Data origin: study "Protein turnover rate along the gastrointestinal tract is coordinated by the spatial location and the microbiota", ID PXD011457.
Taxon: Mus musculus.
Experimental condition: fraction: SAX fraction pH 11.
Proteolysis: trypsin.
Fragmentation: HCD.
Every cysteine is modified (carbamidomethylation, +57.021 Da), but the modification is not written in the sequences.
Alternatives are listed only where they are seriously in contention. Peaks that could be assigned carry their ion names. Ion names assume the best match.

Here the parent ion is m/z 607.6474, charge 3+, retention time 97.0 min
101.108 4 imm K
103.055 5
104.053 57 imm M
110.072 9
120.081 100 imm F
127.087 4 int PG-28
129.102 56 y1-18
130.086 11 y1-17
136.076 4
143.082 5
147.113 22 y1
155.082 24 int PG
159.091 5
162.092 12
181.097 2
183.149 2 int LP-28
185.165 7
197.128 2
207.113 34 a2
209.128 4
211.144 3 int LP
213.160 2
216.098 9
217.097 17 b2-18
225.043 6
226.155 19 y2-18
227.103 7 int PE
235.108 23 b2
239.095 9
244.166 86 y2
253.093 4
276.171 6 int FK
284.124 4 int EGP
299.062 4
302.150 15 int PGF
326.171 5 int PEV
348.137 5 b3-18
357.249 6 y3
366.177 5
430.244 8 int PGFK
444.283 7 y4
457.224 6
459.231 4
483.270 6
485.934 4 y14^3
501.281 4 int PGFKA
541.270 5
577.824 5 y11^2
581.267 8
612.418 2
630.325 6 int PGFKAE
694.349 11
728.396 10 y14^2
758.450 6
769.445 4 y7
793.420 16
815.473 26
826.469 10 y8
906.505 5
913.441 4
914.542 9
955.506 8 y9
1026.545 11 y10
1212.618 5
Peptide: FSMPGFKAEGPEVSLPK
Assignment confidence: 99%
Formula: C84H129N19O24S
Calculated mass: 1819.9179 Da
Precursor mass error: +1.4 ppm
Share of listed intensity explained: 74%
Backbone bonds with an ion: 11 of 16
From protein: AHNAK nucleoprotein (Ahnak, E9Q616)
Location: 1261-1277
Precursor neutral mass: 1819.920 Da
Residues whose order the peaks leave open: F1-S2, P4-F6, P11-V13